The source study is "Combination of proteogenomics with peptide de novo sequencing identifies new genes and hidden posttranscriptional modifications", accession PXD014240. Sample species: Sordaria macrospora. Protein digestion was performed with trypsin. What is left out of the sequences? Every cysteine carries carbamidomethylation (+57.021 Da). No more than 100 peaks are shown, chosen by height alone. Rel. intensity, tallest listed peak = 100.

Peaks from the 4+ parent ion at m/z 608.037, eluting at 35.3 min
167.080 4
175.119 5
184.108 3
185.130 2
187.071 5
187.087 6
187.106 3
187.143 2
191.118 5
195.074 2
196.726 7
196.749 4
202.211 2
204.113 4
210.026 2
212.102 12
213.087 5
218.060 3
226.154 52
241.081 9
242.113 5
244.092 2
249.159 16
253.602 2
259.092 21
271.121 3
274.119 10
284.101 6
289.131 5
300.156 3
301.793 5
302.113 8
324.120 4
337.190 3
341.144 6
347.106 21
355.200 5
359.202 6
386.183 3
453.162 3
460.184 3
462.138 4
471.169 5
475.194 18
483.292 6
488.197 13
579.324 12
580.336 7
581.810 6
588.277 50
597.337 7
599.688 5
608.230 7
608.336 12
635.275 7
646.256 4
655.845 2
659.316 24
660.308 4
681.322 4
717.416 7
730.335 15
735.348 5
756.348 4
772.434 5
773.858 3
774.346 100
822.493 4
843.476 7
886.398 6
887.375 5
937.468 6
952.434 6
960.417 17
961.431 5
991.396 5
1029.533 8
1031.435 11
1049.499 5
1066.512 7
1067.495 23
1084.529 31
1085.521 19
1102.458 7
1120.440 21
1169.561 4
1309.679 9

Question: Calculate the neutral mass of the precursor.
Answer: (m/z − 1.00728) × 4 = 2428.119 Da.

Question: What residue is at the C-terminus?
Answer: E, that is, glutamate.

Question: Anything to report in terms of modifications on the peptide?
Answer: No, there is none to report.

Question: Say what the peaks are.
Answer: 488.197 (y4), 730.335 (y6 +KN), 1084.529 (y10), 1309.679 (y12 +PK), 735.348 (y13(2+) +C), 289.131 (b2 +KC), 475.194 (b4 +GE), 588.277 (b5 +L), 659.316 (b6 +A), 774.346 (b7 +D), 960.417 (b8 +W), 1120.440 (b9 +C), 259.092 (y2-H2O), 471.169 (y4-NH3), 1066.512 (y10-H2O), 1067.495 (y10-NH3), 271.121 (b2-H2O), 1102.458 (b9-H2O), 184.108 (internal NP-CO), 185.130 (internal LA), 187.071 (internal GE), 212.102 (internal NP), 218.060 (internal CG), 226.154 (internal PK), 242.113 (internal PGS), 244.092 (internal NE), 274.119 (internal DW-CO), 300.156 (internal GEL), 302.113 (internal DW), 341.144 (internal PNE), 386.183 (internal CPK), 460.184 (internal CGEL), 483.292 (internal PGSIK), 597.337 (internal PGSIKN)

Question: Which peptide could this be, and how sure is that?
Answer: KCGELADWCPKPGSIKNPNEE
Match confidence: high, 99%

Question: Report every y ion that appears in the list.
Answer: y4, y6, y10, y12 and y13.

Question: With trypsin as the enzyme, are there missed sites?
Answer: Missed cleavage count: 2; located after K1 and K16.

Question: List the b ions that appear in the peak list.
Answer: b2, b4, b5, b6, b7, b8 and b9.

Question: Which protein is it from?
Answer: 3-hydroxyanthranilate 3,4-dioxygenase (BNA1, A0A8S8ZUR1), residues 160 to 180.